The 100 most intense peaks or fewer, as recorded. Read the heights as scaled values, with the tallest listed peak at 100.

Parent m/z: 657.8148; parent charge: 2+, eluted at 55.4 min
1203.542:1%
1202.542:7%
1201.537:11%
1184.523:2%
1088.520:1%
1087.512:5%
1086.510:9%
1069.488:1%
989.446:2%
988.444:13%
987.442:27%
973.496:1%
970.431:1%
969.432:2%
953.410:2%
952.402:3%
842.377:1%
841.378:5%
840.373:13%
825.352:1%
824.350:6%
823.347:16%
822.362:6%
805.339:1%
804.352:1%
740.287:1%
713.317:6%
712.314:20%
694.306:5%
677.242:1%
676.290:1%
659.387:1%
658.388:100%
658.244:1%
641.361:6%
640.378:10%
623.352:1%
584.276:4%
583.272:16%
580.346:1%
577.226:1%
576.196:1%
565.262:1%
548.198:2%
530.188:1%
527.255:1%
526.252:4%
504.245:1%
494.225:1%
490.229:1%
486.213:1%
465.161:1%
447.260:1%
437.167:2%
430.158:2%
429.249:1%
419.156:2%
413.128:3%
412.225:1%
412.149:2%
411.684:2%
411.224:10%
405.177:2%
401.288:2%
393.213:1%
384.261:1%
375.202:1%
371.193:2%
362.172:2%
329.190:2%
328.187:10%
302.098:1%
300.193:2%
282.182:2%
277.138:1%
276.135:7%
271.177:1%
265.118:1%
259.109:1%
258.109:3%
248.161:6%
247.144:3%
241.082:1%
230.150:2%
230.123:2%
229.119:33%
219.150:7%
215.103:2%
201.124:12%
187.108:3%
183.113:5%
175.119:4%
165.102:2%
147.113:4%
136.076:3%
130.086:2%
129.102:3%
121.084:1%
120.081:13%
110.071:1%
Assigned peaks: 120.081 = imm. F | 121.084 = imm. F+i | 129.102 = y1-18 | 130.086 = y1-17 | 136.076 = imm. Y | 147.113 = y1 | 187.108 = int(DV-28) | 201.124 = a2 | 215.103 = int(DV) | 219.150 = int(VF-28) | 229.119 = b2 | 230.123 = b2+i | 230.150 = y2-18 | 247.144 = int(VF) | 248.161 = y2 | 258.109 = int(QE) | 265.118 = int(YT) | 276.135 = int(FQ) | 277.138 = int(FQ)+i | 300.193 = a3 | 302.098 = int(EGD) | 328.187 = b3 | 329.190 = b3+i | 362.172 = int(DVF) | 375.202 = int(VFQ) | 393.213 = y3-18 | 405.177 = int(FQE) | 411.224 = y3 | 411.684 = y7-18^2 | 412.225 = y3+i | 430.158 = int(QEGD) | 437.167 = int(GDYT) | 465.161 = int(EGDY) | 490.229 = int(DVFQ) | 494.225 = y8^2 | 504.245 = int(VFQE) | 526.252 = y4 | 527.255 = y4+i | 565.262 = y5-18 | 583.272 = y5 | 584.276 = y5+i | 694.306 = y6-18 | 712.314 = y6 | 713.317 = y6+i | 822.362 = y7-18 | 823.347 = y7-17 | 824.350 = y7-17+i | 825.352 = y7-17+2i | 840.373 = y7 | 841.378 = y7+i | 842.377 = y7+2i | 969.432 = y8-18 | 970.431 = y8-18+i | 987.442 = y8 | 988.444 = y8+i | 989.446 = y8+2i | 1069.488 = y9-17 | 1086.510 = y9 | 1087.512 = y9+i | 1088.520 = y9+2i | 1201.537 = y10 | 1202.542 = y10+i | 1203.542 = y10+2i
Candidate peptides:
* IDVFQEGDYTK: near certain
Mods: none; Chemical formula: C59H87N13O21; Calculated mass: 1313.6139 Da; Bonds covered: 10 of 10; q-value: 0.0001

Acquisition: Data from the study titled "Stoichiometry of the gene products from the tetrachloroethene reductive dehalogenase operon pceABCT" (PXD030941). The sample is from Dehalobacter restrictus. For digestion, trypsin was used. MS2 spectra: HCD, acquired on Orbitrap Exploris 480.